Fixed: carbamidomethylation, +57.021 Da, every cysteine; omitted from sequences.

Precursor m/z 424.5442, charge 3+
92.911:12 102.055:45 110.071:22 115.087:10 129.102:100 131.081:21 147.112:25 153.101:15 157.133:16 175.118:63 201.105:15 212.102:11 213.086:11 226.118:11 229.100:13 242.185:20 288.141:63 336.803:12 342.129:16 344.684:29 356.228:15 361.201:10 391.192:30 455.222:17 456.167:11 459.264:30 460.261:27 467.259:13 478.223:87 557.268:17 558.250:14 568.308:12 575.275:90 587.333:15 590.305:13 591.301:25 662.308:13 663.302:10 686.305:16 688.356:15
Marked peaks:
mz,ion
102.055,imm. E
175.118,y1
212.102,internal NP
213.086,internal PD
242.185,b2
288.141,y5^2
342.129,internal PDE
356.228,b3
391.192,y3
455.222,internal KNPD
456.167,internal NPDE
478.223,y4
557.268,y5-18
558.250,y5-17
568.308,b5
575.275,y5
686.305,y6-18
Suggested sequence: LKNPDEPSSER
Certainty: 99%
Not ruled out: none close
Modifications: none
Intensity explained: 53%
Cleavages seen: 7 of 10
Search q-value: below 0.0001
From protein: Polyribonucleotide nucleotidyltransferase (pnp, A0A0K2GJQ2)
Location: 279-289
Neutral mass: 1270.611 Da
Order not fixed by the main ion series: L1-K2, P4-D5, S9-E10

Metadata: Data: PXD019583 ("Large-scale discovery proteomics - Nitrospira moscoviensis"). Species: Nitrospira moscoviensis. Experimental condition: run type: fraction series; strain: M-1; genome: NZ_CP011801.1; material: cells; medium: NOB mineral salts medium with nitrite; setting: membrane bioreactor, steady state; extract: soluble protein fraction, high pH reversed-phase fractionated; fraction: high pH fraction 8. The protease here was trypsin. For these measurements the instrument was Q Exactive.